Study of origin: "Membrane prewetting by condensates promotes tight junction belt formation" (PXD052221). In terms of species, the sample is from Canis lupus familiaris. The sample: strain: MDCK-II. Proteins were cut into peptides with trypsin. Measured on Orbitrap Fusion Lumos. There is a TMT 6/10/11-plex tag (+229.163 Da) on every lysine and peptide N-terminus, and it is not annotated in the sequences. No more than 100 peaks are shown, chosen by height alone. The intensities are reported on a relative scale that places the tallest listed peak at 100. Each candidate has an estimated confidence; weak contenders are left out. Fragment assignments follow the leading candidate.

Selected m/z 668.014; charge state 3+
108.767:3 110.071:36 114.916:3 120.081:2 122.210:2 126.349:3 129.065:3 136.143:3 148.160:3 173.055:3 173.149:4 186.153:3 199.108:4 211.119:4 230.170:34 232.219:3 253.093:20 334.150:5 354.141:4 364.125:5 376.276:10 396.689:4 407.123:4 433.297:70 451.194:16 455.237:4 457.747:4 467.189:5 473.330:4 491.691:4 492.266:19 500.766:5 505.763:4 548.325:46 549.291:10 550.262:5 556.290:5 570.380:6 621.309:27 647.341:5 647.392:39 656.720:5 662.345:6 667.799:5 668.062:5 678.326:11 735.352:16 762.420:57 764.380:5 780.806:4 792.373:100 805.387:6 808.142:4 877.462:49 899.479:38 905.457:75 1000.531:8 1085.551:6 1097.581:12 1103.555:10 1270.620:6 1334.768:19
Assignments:
| m/z | ion |
|---|---|
| 376.276 | y1 +K |
| 433.297 | y2 +G |
| 548.325 | y3 +D |
| 647.392 | y4 +V |
| 762.420 | y5 +D |
| 899.479 | y6 +H |
| 1000.531 | y7 +T |
| 500.766 | y7++ |
| 1097.581 | y8 +P |
| 549.291 | y8++ |
| 492.266 | b2 +FD |
| 621.309 | b3 +E |
| 735.352 | b4 +N |
| 792.373 | b5 +G |
| 905.457 | b6 +L |
| 1103.555 | b8 +PT |
| 678.326 | b10++ +HD |
| 1085.551 | b8-H2O |
| 764.380 | a5 |
| 877.462 | a6 |
| 662.345 | precursor-NH3+++ |
| 173.055 | int DG |
| 199.108 | int PT |
| 253.093 | int HD |
| 354.141 | int THD |
| 451.194 | int PTHD |
| 467.189 | int HDVD |
| 550.262 | int PTHDV |
| 110.071 | imm. H |
| 120.081 | imm. F |
| 230.170 | intact tag |
Peptide call: FDENGLPTHDVDGK (near certain, 99%)
Elemental formula: C82[13C]8H138N20[15N]2O29; Share of listed intensity explained: 84%; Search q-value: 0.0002; Source protein: Cysteine--tRNA ligase, cytoplasmic (CARS1, A0A8C0PGU1); Observed mass: 2001.020 Da; Residues the ladder does not order: F1-D2